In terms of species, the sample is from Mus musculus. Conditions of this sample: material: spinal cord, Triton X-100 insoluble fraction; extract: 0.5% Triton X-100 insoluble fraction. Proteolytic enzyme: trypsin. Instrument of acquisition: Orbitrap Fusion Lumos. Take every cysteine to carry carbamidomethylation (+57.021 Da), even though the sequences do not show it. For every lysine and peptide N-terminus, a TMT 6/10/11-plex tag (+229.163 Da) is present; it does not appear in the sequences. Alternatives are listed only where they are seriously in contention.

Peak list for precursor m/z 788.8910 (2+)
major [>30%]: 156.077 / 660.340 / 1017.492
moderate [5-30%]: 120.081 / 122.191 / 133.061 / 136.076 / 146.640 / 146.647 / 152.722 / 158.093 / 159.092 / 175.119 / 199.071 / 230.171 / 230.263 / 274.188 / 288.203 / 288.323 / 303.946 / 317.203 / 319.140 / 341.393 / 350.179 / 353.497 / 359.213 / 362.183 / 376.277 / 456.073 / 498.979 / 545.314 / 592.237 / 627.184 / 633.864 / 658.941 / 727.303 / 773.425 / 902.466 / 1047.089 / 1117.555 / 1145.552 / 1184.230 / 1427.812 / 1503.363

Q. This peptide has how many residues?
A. Residues: 11.

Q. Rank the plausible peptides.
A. SIDDLEDQLYH
Match confidence: very strong
Competing matches: -

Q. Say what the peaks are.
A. {"136.076": "Imm-Y", "156.077": "y1", "230.171": "tag ion", "317.203": "b1", "319.140": "y2", "545.314": "b3", "660.340": "b4", "773.425": "b5", "902.466": "b6", "1017.492": "b7", "1117.555": "a8", "1145.552": "b8"}

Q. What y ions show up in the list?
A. y1 and y2.